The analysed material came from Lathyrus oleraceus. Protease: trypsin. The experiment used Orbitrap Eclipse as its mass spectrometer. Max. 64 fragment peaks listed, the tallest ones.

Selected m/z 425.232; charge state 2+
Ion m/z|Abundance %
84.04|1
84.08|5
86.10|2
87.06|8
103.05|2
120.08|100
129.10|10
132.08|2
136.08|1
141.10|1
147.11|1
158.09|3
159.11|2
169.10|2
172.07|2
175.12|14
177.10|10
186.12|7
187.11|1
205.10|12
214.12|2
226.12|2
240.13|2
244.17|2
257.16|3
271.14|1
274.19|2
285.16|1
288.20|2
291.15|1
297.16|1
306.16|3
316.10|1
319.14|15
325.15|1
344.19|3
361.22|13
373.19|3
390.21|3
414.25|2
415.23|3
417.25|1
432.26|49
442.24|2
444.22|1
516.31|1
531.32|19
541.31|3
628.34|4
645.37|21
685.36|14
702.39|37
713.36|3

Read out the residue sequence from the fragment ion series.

The uncharged mass of the precursor at m/z 425.232 (2+) is 848.449 Da.

The y ladder begins at 19.018 (water plus a proton) and is read from the C-terminus:
y1 175.12: +156.10 = R
y2 274.19: +99.07 = V
y3 361.22: +87.03 = S
y4 432.26: +71.04 = A
y5 531.32: +99.06 = V
y6 645.37: +114.05 = N
y7 702.39: +57.02 = G
Difference between MH+ and the last y ion: 147.07 = F

Reading from the N-terminal end, the b series starts at a proton (1.007):
b2 205.10: +204.09 = a gap that fits F + G (order open)
b3 319.14: +114.04 = N

The peptide in the match is FGNVASVR, at 848.450 Da by calculation.

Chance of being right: 99%
Peak labels: [(87.06, "N immonium"), (120.08, "F immonium"), (158.09, "y1-NH3"), (159.11, "int SV-CO"), (169.10, "int SV-H2O"), (172.07, "int GN"), (175.12, "y1"), (177.10, "a2"), (186.12, "int NV-CO"), (187.11, "int SV"), (205.10, "b2"), (214.12, "int NV"), (257.16, "y2-NH3"), (271.14, "int GNV"), (274.19, "y2"), (285.16, "int NVA"), (291.15, "a3"), (319.14, "b3"), (344.19, "y3-NH3"), (361.22, "y3"), (414.25, "y4-H2O"), (415.23, "y4-NH3"), (432.26, "y4"), (531.32, "y5"), (628.34, "y6-NH3"), (645.37, "y6"), (685.36, "y7-NH3"), (702.39, "y7")]